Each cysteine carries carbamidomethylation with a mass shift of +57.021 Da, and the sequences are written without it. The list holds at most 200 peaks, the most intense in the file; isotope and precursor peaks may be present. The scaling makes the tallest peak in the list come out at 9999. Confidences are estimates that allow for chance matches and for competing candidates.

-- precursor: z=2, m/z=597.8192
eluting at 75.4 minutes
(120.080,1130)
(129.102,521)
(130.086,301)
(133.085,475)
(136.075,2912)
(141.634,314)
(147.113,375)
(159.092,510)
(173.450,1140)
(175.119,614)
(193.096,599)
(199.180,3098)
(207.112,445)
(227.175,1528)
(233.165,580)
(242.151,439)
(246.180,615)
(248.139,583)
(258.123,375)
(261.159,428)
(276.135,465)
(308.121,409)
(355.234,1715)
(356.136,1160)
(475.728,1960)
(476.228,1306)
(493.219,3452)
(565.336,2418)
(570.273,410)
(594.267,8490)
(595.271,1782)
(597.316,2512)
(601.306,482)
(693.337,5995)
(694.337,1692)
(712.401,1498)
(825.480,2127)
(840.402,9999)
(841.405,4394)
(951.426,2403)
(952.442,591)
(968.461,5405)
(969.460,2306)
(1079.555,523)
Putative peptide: LLQFVTGTCR
Probability: 99%
Competing matches: none
Mods: only the fixed ones
Formula: C52H87N15O15S
Monoisotopic mass: 1193.6227 Da
Error: +1.0 ppm
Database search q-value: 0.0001
Precursor neutral mass: 1193.624 Da
Order taken from the database: G7-C9
Marked peaks: 120.080 -> immonium F | 175.119 -> y(1) | 199.180 -> a(2) | 227.175 -> b(2) | 242.151 -> internal-LQ | 248.139 -> internal-QF-CO | 276.135 -> internal-QF | 355.234 -> b(3) | 475.728 -> y(8)-H2O++ | 476.228 -> y(8)-H2O++ 13C | 493.219 -> y(4) | 594.267 -> y(5) | 595.271 -> y(5) 13C | 693.337 -> y(6) | 694.337 -> y(6) 13C | 840.402 -> y(7) | 841.405 -> y(7) 13C | 951.426 -> y(8)-NH3 | 968.461 -> y(8) | 969.460 -> y(8) 13C

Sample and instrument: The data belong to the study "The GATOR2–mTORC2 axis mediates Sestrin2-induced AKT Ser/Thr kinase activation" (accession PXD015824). This sample is of Homo sapiens origin. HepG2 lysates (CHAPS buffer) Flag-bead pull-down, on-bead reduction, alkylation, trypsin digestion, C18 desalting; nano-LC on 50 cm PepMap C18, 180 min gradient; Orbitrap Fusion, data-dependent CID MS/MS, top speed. Sample details: strain: HepG2; material: cell lysate; extract: anti-Flag pull-down; time: 24 h after adenovirus. Digest: trypsin. The peptide ions were fragmented by HCD; the mass spectrometer was Orbitrap Fusion.